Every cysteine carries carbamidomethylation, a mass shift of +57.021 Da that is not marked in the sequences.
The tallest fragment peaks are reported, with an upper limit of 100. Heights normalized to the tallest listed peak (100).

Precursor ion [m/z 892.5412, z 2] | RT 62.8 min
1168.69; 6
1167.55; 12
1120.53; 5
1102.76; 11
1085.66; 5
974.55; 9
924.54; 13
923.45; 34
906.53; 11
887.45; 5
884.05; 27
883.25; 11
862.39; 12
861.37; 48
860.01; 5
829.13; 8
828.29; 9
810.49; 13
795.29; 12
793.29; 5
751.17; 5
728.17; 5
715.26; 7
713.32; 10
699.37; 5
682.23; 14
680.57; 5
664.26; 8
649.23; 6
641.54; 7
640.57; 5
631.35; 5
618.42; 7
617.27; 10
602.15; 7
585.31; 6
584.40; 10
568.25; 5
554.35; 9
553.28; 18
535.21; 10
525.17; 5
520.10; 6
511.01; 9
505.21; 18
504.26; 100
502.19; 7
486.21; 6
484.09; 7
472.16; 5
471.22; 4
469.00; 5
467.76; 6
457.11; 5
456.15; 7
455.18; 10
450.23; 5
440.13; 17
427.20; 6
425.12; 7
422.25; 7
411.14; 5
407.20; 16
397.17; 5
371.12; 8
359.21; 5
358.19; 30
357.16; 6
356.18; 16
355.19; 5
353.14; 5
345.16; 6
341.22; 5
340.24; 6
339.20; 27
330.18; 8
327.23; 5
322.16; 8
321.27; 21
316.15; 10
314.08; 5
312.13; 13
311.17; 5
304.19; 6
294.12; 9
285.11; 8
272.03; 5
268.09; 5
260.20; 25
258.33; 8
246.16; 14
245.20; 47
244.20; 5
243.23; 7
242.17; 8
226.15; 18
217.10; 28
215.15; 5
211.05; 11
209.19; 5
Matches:
* KPITIEQLPFLPFIK (0.99)
Molecular formula: C89H142N18O20
Precursor mass error: +1.7 ppm
Intensity explained: 47%
Organism: Bacillus subtilis
Residues whose order the peaks leave open: K1-P2, P9-F10, I14-K15
Annotation: y2 260.20; y3 407.20; y4 504.26; y5 617.27; y7 861.37; y8 974.55; y9 1102.76; b2 226.15; b3 339.20; b4 440.13; b5 553.28; b6 682.23; b7 810.49; b8 923.45; b10 1167.55; b10^2 584.40; y2-18 242.17; y4-18 486.21; y9-17 1085.66; b2-17 209.19; b3-18 321.27; b4-18 422.25; b5-18 535.21; b6-18 664.26; b7-17 793.29; b8-17 906.53; a3 311.17; y4 M+1 505.21; y7 M+1 862.39; b8 M+1 924.54; b10 M+1 1168.69

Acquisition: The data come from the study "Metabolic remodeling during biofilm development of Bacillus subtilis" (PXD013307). The sample derives from Bacillus subtilis subsp. subtilis NCIB 3610 = ATCC 6051 = DSM 10. The sample: strain: NCIB 3610; material: pellicle biofilm cells; time: 28 h. Enzyme used for proteolysis: trypsin. Fragmented by HCD. Fragment tolerance: 0.5 m/z.